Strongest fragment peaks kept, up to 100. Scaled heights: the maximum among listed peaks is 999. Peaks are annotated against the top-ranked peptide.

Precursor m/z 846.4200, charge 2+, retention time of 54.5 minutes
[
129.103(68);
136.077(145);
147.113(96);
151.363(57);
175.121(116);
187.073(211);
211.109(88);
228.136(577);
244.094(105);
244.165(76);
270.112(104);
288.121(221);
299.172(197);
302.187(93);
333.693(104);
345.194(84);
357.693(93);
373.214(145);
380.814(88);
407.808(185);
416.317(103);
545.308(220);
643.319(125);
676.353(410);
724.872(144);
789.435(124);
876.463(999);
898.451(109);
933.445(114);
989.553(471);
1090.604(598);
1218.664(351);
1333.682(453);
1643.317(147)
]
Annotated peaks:
175.121 → y1
187.073 → b2
244.094 → internal-DQ
270.112 → b3-H2O
288.121 → b3
545.308 → y4
676.353 → y5
789.435 → y6
876.463 → y7
989.553 → y8
1090.604 → y9
1218.664 → y10
1333.682 → y11
Shortlist: {"GETADQTLSLMEQLR": "90%"}
Modifications: none | Mass error: +3.5 ppm | Explained intensity: 61% | Protein match: Glutamine--tRNA ligase (QARS1, P47897) | Organism: Homo sapiens | Observed mass: 1690.825 Da

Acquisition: Organism of origin: Homo sapiens. Fragmented by HCD.